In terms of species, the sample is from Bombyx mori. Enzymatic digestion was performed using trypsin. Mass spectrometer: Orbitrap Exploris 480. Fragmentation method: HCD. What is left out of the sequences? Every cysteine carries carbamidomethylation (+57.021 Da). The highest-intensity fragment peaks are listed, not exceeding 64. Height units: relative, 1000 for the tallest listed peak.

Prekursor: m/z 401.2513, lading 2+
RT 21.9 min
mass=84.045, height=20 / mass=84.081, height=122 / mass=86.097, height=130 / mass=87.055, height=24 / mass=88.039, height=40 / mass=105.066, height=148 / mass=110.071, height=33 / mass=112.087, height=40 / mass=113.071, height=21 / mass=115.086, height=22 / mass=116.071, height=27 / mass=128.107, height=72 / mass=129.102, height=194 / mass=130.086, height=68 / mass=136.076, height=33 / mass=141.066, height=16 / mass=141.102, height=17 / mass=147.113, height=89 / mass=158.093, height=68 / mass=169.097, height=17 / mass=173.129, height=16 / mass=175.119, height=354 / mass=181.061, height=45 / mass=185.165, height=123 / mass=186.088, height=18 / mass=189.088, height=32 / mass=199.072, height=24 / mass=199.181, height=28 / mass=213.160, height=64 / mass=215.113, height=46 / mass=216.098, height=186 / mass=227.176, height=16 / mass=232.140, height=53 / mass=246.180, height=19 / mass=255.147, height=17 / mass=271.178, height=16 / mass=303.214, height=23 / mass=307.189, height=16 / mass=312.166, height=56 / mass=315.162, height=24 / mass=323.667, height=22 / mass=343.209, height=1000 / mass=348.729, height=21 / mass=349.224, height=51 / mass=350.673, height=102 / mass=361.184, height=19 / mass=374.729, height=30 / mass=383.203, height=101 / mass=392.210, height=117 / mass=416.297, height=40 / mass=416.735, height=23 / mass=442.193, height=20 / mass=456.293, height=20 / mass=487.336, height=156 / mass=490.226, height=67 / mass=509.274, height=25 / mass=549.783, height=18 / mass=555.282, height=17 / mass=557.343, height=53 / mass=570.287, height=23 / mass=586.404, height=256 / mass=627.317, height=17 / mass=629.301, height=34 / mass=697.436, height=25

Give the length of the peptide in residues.
Its length is 7 residues.

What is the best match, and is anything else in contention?
SQVALKR (98%)

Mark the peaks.
84.05 = imm Q-NH3, 84.08 = imm K-NH3, 86.10 = imm L/I, 112.09 = imm R-NH3, 158.09 = y1-NH3, 175.12 = y1, 199.07 = b2-NH3, 216.10 = b2, 303.21 = y2, 349.22 = y6-NH3²⁺, 416.30 = y3, 487.34 = y4, 586.40 = y5, 697.44 = y6-NH3